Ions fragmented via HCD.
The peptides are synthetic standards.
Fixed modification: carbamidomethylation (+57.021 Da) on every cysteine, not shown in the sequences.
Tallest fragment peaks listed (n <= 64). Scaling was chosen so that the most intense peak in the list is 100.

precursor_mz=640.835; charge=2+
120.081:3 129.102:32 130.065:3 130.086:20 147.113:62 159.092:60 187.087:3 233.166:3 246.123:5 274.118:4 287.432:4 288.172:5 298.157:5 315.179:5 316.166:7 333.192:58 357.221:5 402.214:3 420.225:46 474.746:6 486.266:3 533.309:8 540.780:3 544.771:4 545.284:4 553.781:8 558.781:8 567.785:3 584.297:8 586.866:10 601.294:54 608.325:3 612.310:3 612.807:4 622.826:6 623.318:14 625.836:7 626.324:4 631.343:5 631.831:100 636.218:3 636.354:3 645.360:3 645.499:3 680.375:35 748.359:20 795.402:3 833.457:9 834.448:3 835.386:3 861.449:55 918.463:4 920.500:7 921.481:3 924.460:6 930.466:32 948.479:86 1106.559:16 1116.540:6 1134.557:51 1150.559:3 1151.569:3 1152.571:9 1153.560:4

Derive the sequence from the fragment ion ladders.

The precursor appears at m/z 640.835 with charge 2+; its neutral mass is 1279.655 Da.

y ions in order from the C-terminus, measured from water plus a proton (19.018):
y1 147.113: +128.095 = K
y2 333.192: +186.079 = W
y3 420.225: +87.033 = S
y4 533.309: +113.084 = L/I
y5 680.375: +147.066 = F
y6 795.402: +115.027 = D
y7 924.460: +129.058 = E
Subtract the last y ion from the whole peptide (MH+): 356.20 = a gap of unknown composition

Stepping through the b ions from the N-terminus, beginning from a proton (1.007):
b(n) 357.221: +356.214 = a gap of unknown composition
b(n) 486.266: +129.045 = E
b(n) 601.294: +115.028 = D
b(n) 748.359: +147.065 = F
b(n) 861.449: +113.090 = L/I
b(n) 948.479: +87.030 = S
b(n) 1134.557: +186.078 = W
Final b -> MH+ less water: 128.10 = K

Putting the steps together: {356.214}EDFLSWK. This is not a full sequence. I and L are not distinguished.

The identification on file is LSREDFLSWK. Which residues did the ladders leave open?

Gap 356.214 -> LSR (356.217)
Total: 1279.656 Da calculated, 1279.655 Da from the precursor.

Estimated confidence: 0.99
Assignments:
120.081	immonium F
129.102	y1-H2O
130.086	y1-NH3
147.113	y1
159.092	immonium W
246.123	int. SW-CO
274.118	int. SW
316.166	y2-NH3
333.192	y2
357.221	b3
402.214	y3-H2O
420.225	y3
474.746	b8++
486.266	b4
533.309	y4
540.780	y8++
558.781	b9-H2O++
567.785	b9++
584.297	y9++
601.294	b5
631.831	precursor-H2O++
680.375	y5
748.359	b6
795.402	y6
833.457	a7
861.449	b7
924.460	y7
930.466	b8-H2O
948.479	b8
1106.559	a9
1116.540	b9-H2O
1134.557	b9
1150.559	y9-NH3
1151.569	y9-NH3 isotope